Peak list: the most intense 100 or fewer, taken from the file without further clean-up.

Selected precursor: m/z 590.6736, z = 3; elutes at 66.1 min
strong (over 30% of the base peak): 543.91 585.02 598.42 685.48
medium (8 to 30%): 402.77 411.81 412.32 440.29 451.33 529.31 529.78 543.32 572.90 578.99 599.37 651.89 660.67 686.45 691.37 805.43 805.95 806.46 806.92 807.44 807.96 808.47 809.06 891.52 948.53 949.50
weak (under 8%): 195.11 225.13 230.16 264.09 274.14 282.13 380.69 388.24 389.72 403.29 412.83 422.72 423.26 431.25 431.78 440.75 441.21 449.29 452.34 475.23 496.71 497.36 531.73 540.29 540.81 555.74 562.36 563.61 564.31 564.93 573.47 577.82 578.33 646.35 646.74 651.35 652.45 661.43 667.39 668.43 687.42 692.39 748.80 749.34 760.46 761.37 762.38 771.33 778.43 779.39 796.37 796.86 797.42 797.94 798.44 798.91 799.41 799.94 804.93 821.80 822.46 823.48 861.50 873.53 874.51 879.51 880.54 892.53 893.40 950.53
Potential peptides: {"(+304.21)-GSLESIGHSFK(+304.21)": "99%"}
Monoisotopic mass: 1768.9969 Da | Intensity explained: 48% | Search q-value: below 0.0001 | Protein: Glutathione hydrolase proenzyme (KY5_6696, A0A291QJS0) | Residues: 534-544
What each peak is:
prec-H2O 3+	585.02
y3	685.48
y2	598.42
b8 2+	543.32
b7	948.53
y1	451.33
y3 iso1	686.45
b6	891.52
y4 2+	411.81
b4	691.37
y2 iso1	599.37
y4-NH3	805.43
b10 2+	660.67
y5 2+	440.29
b6 iso1	892.53
b5	778.43
y7 2+	540.29
y5	879.51
y4	822.46
y1 iso1	452.34
b5-H2O	760.46
b5 iso1	779.39
b3	562.36
b6-H2O	873.53
y3-H2O	667.39
b5-H2O iso1	761.37

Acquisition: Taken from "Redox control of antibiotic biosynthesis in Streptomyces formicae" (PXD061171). The sample comes from Streptomyces formicae. Sample details: material: whole-cell biomass; medium: SFM agar; time: 5 days growth. The peptides result from digestion with trypsin. For these measurements the instrument was Orbitrap Eclipse and fragmentation was done by CID. MS2 resolution: low (0.5 m/z tolerance).